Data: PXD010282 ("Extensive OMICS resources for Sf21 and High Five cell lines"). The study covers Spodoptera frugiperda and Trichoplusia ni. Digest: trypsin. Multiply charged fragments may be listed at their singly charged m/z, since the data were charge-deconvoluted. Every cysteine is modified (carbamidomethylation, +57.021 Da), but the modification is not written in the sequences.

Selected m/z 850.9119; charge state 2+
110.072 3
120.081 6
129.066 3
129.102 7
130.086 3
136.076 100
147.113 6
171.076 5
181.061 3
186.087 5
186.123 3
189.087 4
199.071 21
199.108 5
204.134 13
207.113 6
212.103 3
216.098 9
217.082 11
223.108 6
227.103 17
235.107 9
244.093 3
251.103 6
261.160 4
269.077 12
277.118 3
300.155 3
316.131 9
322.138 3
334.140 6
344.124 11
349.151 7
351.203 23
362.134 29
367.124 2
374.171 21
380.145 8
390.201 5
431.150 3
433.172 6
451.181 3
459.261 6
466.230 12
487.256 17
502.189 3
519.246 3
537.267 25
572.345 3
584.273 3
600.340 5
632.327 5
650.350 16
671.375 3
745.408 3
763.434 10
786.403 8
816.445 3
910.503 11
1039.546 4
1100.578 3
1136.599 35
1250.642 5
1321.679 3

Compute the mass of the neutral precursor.
Taking the proton mass 1.00728 off the m/z and then multiplying by 2 gives 1699.809 Da.

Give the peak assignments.
136.076: Imm-Y | 1136.599: y10 | 362.134: b3-H2O | 537.267: y5 | 351.203: y3 | 199.071: b2-H2O | 374.171: internal PEF | 487.256: internal PEFL | 227.103: internal PE | 650.350: y6 | 204.134: y2 | 466.230: y4 | 910.503: y8 | 217.082: b2 | 763.434: y7 | 235.107: internal YA | 380.145: b3 | 129.102: y1-H2O | 349.151: internal YAN | 334.140: internal ADF | 120.081: Imm-F | 147.113: y1 | 207.113: internal YA-CO | 223.108: internal SY-CO | 433.172: b4-H2O | 251.103: internal SY | 1250.642: y11 | 199.108: internal PE-CO | 186.087: internal AN | 390.201: internal EFL | 600.340: internal PEFLI | 189.087: a2 | 261.160: internal FL | 1039.546: y9 | 212.103: internal NP | 451.181: b4 | 671.375: internal PEFLIA | 300.155: internal IAD | 186.123: y2-H2O | 322.138: internal SYA | 130.086: y1-NH3 | 1321.679: y12 | 277.118: internal EF

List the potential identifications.
ESYANPEFLIADFGK
ID confidence: very strong

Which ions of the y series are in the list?
y1, y2, y3, y4, y5, y6, y7, y8, y9, y10, y11 and y12.